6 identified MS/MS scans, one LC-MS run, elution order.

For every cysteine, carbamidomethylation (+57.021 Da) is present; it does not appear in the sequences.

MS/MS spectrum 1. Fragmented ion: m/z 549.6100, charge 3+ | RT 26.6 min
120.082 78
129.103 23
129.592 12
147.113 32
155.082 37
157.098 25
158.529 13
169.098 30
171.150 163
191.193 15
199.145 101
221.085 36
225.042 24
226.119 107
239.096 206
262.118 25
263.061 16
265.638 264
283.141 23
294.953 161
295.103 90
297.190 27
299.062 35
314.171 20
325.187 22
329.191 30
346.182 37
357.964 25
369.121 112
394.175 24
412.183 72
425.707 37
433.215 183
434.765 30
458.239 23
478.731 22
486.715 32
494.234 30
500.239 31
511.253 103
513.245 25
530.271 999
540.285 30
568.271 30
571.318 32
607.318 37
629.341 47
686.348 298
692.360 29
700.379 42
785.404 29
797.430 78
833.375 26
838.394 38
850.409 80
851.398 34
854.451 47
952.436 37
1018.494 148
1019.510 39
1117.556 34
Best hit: GPQEVGPQGPAVPSGGGR, 90%
Mods: none
Precursor mass error: -5.5 ppm
Assignments: 129.103 = int(VG-CO); 155.082 = b2; 157.098 = int(VG); 169.098 = int(PA); 226.119 = int(PQ); 265.638 = y6²⁺; 283.141 = b3; 325.187 = int(GPAV); 346.182 = y4; 394.175 = b4-H2O; 412.183 = b4; 433.215 = y5; 511.253 = b5; 513.245 = y6-NH3; 530.271 = y6; 540.285 = y12²⁺; 568.271 = b6; 629.341 = y7; 700.379 = y8; 797.430 = y9; 833.375 = b9-NH3; 850.409 = b9; 854.451 = y10; 1018.494 = b11; 1117.556 = b12

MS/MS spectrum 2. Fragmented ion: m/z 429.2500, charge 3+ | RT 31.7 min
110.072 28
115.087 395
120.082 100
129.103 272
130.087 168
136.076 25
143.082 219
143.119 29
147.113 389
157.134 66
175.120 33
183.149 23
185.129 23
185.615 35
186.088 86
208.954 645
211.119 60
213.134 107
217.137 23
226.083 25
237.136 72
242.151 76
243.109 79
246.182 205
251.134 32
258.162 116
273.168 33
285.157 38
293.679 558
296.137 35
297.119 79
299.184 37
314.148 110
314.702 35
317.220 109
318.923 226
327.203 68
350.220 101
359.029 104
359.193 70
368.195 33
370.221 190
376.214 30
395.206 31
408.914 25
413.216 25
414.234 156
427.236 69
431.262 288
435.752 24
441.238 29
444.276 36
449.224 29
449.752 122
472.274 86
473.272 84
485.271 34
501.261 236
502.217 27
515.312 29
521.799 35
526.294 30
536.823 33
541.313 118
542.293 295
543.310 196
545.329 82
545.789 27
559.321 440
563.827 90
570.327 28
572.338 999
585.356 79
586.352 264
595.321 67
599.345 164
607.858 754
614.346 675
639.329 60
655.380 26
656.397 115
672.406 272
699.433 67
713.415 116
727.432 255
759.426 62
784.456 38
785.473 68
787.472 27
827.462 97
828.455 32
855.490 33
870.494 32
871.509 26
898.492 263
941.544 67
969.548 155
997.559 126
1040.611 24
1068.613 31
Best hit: AAARMLLQNAVK, 90%
Mods: none
Precursor mass error: -4.2 ppm
Assignments: 115.087 = a2; 129.103 = y1-H2O; 130.087 = y1-NH3; 143.082 = b2; 147.113 = y1; 185.615 = b4²⁺; 186.088 = int(NA); 242.151 = int(LQ); 243.109 = int(QN); 246.182 = y2; 251.134 = b5²⁺; 285.157 = int(NAV); 299.184 = int(AAR); 314.148 = int(QNA); 317.220 = y3; 370.221 = b4; 413.216 = int(QNAV); 414.234 = y4-NH3; 431.262 = y4; 472.274 = int(ARML); 485.271 = b9²⁺; 501.261 = b5; 536.823 = y9²⁺; 542.293 = y5-NH3; 559.321 = y5; 563.827 = y10-NH3²⁺; 570.327 = b11²⁺; 572.338 = y10²⁺; 586.352 = a6; 599.345 = y11-NH3²⁺; 607.858 = y11²⁺; 614.346 = b6; 655.380 = y6-NH3; 672.406 = y6; 699.433 = a7; 727.432 = b7; 855.490 = b8

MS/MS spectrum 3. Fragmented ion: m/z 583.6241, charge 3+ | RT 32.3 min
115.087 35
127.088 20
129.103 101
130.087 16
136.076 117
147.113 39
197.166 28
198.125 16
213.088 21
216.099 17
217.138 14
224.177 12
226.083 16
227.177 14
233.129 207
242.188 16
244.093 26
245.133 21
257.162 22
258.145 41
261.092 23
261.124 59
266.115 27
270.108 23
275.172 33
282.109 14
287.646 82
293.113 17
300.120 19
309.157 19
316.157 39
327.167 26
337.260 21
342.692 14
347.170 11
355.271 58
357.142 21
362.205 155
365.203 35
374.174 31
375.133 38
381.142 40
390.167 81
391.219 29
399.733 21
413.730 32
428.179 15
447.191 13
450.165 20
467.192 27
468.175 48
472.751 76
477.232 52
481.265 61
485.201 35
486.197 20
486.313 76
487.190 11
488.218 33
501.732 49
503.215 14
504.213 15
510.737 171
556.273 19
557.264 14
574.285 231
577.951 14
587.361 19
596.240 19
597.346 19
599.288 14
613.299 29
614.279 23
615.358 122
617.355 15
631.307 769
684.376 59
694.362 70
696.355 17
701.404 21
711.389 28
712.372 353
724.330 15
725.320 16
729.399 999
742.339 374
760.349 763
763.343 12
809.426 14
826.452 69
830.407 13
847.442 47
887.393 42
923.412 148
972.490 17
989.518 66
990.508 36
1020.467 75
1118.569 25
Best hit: KLLMENPYEGPDSQK, 99%
Mods: none
Precursor mass error: +3.1 ppm
Assignments: 129.103 = y1-H2O; 130.087 = y1-NH3; 136.076 = immonium Y; 147.113 = y1; 213.088 = int(PD); 216.099 = int(SQ); 217.138 = int(LM-CO); 224.177 = b2-H2O; 226.083 = int(EN-H2O); 227.177 = int(LL); 233.129 = int(PY-CO); 242.188 = b2; 244.093 = int(EN); 245.133 = int(LM); 257.162 = y2-H2O; 258.145 = y2-NH3; 261.092 = int(ME); 261.124 = int(PY); 270.108 = int(GPD); 275.172 = y2; 282.109 = int(PDS-H2O); 287.646 = y5²⁺; 293.113 = int(YE); 300.120 = int(PDS); 316.157 = y6²⁺; 337.260 = b3-H2O; 355.271 = b3; 357.142 = int(GPDS); 362.205 = y3; 365.203 = b6²⁺; 374.174 = int(LME); 375.133 = int(MEN); 390.167 = int(PYE); 413.730 = b7²⁺; 428.179 = int(PDSQ); 447.191 = int(PYEG); 477.232 = y4; 486.313 = b4; 488.218 = int(LMEN); 501.732 = y9-H2O²⁺; 504.213 = int(ENPY); 510.737 = y9²⁺; 556.273 = y5-H2O; 557.264 = y5-NH3; 574.285 = y5; 577.951 = precursor-NH3³⁺; 587.361 = a5; 597.346 = b5-H2O; 613.299 = y6-H2O; 614.279 = y6-NH3; 615.358 = b5; 631.307 = y6; 701.404 = a6; 711.389 = b6-H2O; 712.372 = b6-NH3; 729.399 = b6; 742.339 = y7-H2O; 760.349 = y7; 809.426 = b7-NH3; 826.452 = b7; 923.412 = y8; 972.490 = b8-NH3; 989.518 = b8; 1020.467 = y9; 1118.569 = b9

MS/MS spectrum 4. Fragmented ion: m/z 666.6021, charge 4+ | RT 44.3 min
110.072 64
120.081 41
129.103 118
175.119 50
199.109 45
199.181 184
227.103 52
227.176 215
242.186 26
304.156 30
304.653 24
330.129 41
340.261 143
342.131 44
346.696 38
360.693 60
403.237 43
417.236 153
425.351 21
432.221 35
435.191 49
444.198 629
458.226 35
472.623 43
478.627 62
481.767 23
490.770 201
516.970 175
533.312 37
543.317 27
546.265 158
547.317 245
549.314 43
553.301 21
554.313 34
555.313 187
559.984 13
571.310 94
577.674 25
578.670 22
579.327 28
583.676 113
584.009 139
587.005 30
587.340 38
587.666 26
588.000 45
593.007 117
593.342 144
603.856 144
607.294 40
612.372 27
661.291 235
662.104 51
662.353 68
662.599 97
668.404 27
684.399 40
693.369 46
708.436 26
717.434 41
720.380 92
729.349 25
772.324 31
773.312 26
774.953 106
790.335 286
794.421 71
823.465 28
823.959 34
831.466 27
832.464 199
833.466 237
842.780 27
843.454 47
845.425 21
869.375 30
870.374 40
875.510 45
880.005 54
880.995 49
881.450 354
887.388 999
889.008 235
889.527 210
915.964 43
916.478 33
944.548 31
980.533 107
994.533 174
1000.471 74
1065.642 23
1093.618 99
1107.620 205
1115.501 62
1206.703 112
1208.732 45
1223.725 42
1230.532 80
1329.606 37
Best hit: HSRPEIIFLLKVDDLPEDNQER, 99%
Mods: none
Precursor mass error: +2.9 ppm
Assignments: 110.072 = immonium H; 120.081 = immonium F; 175.119 = y1; 199.109 = int(PE-CO); 199.181 = int(II-CO); 227.103 = int(PE); 227.176 = int(II); 242.186 = int(LK); 330.129 = int(VDD); 342.131 = int(PED); 360.693 = b6²⁺; 417.236 = b7²⁺; 432.221 = y3; 435.191 = y7-H2O²⁺; 444.198 = y7²⁺; 458.226 = int(KVDD); 478.627 = b12³⁺; 481.767 = b8-H2O²⁺; 490.770 = b8²⁺; 516.970 = b13³⁺; 546.265 = y4; 547.317 = b9²⁺; 555.313 = b14³⁺; 593.007 = b15³⁺; 593.342 = b15³⁺ isotope; 603.856 = b10²⁺; 607.294 = b5; 661.291 = y5; 662.104 = precursor-H2O⁴⁺; 662.353 = precursor-H2O⁴⁺ isotope; 662.599 = precursor-H2O⁴⁺ 2nd isotope; 708.436 = b12-H2O²⁺; 717.434 = b12²⁺; 720.380 = b6; 729.349 = y12²⁺; 772.324 = y6-H2O; 773.312 = y6-NH3; 774.953 = b13²⁺; 790.335 = y6; 823.465 = b14-H2O²⁺; 823.959 = b14-H2O²⁺ isotope; 832.464 = b14²⁺; 833.466 = b7; 842.780 = y21³⁺; 869.375 = y7-H2O; 880.005 = b15-H2O²⁺; 887.388 = y7; 889.008 = b15²⁺; 915.964 = y15²⁺; 980.533 = b8; 1000.471 = y8; 1093.618 = b9; 1115.501 = y9; 1206.703 = b10; 1230.532 = y10; 1329.606 = y11

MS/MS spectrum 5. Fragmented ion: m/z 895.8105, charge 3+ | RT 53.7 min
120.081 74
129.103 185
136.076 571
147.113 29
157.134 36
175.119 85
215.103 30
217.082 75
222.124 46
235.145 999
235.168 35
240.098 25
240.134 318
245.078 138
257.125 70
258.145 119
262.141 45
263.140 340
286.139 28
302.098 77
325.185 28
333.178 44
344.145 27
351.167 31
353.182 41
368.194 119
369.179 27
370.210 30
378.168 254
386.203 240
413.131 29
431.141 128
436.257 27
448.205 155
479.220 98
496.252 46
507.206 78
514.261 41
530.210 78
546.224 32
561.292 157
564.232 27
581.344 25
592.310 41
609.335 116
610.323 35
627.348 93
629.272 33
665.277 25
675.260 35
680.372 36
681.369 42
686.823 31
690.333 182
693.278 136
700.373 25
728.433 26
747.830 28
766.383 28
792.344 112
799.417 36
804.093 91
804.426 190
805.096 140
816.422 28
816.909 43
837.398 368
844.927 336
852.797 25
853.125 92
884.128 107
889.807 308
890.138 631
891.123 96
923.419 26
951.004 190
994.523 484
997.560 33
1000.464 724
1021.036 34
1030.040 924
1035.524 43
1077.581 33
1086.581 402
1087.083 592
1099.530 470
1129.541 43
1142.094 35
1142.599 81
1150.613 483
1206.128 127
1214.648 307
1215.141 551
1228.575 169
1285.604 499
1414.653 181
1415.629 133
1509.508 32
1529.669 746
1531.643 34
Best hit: EKQQLASLVGTMLAYSLTYRQER, 90%
Mods: none
Precursor mass error: +5.2 ppm
Assignments: 136.076 = immonium Y; 175.119 = y1; 240.134 = b2-H2O; 258.145 = b2; 368.194 = b3-H2O; 369.179 = b3-NH3; 370.210 = int(QQL); 386.203 = b3; 496.252 = b4-H2O; 514.261 = b4; 609.335 = b5-H2O; 610.323 = b5-NH3; 627.348 = b5; 680.372 = b6-H2O; 681.369 = b6-NH3; 700.373 = b13²⁺; 816.422 = y13²⁺; 844.927 = y14²⁺; 852.797 = y22³⁺; 889.807 = precursor-H2O³⁺; 890.138 = precursor-NH3³⁺; 951.004 = y16²⁺; 994.523 = y17²⁺; 997.560 = b9; 1021.036 = y18-H2O²⁺; 1030.040 = y18²⁺; 1035.524 = y8-NH3; 1077.581 = y19-H2O²⁺; 1086.581 = y19²⁺; 1087.083 = y19²⁺ isotope; 1142.094 = y20-NH3²⁺; 1142.599 = y20-NH3²⁺ isotope; 1150.613 = y20²⁺; 1206.128 = y21-NH3²⁺; 1214.648 = y21²⁺; 1215.141 = y21²⁺ isotope

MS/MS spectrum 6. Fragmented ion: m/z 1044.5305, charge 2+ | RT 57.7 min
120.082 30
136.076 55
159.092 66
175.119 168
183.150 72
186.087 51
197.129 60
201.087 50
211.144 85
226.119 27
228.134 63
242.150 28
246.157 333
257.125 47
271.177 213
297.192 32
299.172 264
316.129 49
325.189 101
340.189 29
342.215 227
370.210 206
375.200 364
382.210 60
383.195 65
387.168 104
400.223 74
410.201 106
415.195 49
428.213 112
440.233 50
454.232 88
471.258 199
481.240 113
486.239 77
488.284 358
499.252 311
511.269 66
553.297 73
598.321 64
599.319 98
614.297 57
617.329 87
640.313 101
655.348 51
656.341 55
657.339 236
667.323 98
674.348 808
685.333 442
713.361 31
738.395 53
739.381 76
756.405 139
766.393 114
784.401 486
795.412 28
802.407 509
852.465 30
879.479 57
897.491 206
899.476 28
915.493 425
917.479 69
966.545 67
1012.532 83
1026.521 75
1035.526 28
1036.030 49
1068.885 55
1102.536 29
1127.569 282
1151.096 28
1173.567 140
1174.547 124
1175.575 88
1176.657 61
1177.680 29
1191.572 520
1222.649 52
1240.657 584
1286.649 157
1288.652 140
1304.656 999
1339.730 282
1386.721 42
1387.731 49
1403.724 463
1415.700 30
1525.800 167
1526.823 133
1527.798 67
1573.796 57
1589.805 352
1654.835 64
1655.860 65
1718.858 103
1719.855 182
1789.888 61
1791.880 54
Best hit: AGGLAEWVLM(+15.99)ELQGEIEAR, 99%
Mods: oxidation on M10
Precursor mass error: +5.1 ppm
Assignments: 159.092 = immonium W; 175.119 = y1; 186.087 = b3; 201.087 = int(AE); 228.134 = int(GGL); 242.150 = int(LQ); 246.157 = y2; 271.177 = a4; 299.172 = b4; 316.129 = int(EW); 342.215 = a5; 370.210 = b5; 375.200 = y3; 387.168 = int(AEW); 428.213 = int(ELQG); 471.258 = y4-NH3; 481.240 = b6-H2O; 486.239 = int(AEWV); 488.284 = y4; 499.252 = b6; 599.319 = y5-H2O; 617.329 = y5; 656.341 = y6-H2O; 657.339 = a7; 667.323 = b7-H2O; 674.348 = y6; 685.333 = b7; 756.405 = a8; 766.393 = b8-H2O; 784.401 = b8; 795.412 = y13²⁺; 802.407 = y7; 879.479 = b9-H2O; 897.491 = b9; 915.493 = y8; 1012.532 = precursor-CH4SO²⁺; 1035.526 = precursor-H2O²⁺; 1036.030 = precursor-H2O²⁺ isotope; 1127.569 = y10-CH4SO; 1173.567 = b11; 1174.547 = y10-NH3; 1191.572 = y10; 1222.649 = b12-CH4SO; 1240.657 = y11-CH4SO; 1286.649 = b12; 1304.656 = y11; 1339.730 = y12-CH4SO; 1403.724 = y12; 1525.800 = y13-CH4SO; 1589.805 = y13; 1718.858 = y14; 1719.855 = y14 isotope; 1789.888 = y15

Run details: The sample under study is from Homo sapiens. The protein sample was treated with trypsin for digestion. The data were collected using HCD fragmentation.